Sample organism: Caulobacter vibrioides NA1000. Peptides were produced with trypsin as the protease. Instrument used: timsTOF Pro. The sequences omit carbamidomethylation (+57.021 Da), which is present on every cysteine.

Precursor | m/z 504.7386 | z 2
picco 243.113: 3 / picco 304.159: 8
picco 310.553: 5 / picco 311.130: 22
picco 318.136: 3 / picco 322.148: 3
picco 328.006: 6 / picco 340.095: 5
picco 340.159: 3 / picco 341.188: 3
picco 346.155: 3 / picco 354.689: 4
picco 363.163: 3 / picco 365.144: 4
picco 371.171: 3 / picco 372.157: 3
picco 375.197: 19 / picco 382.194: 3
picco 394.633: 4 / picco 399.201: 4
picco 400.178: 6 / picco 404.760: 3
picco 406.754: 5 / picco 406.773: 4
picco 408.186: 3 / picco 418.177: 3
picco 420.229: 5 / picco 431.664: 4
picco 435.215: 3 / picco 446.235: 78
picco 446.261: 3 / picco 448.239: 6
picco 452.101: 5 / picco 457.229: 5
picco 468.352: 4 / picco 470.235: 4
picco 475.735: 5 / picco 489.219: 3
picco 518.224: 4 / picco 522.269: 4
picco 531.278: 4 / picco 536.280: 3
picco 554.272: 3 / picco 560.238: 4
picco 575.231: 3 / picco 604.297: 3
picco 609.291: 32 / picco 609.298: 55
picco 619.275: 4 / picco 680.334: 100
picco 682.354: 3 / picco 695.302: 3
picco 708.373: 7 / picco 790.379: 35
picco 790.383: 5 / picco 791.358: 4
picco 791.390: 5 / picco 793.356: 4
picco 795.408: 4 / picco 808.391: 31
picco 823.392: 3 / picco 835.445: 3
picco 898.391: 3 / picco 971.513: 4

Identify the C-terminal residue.
Arginine, written R.

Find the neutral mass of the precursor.
1007.463 Da, i.e. (m/z − 1.00728) × 2.

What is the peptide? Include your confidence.
  EAQAYAAER [very high]

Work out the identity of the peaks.
y2 304.159; b3-H2O 311.130; QAY internal 363.163; y3 375.197; b4 400.178; y4 446.235; y5 609.298; y6 680.334; y7-H2O 790.383; y7-NH3 791.358; y7 808.391

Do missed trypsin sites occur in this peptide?
None.

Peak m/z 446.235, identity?
That peak, m/z 446.235, is y4: the last 4 residues (AAER), charge 1+.

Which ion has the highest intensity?
You are looking at y6 at m/z 680.334, which corresponds to the last 6 residues (AYAAER), charge 1+.

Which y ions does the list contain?
y2, y3, y4, y5, y6 and y7.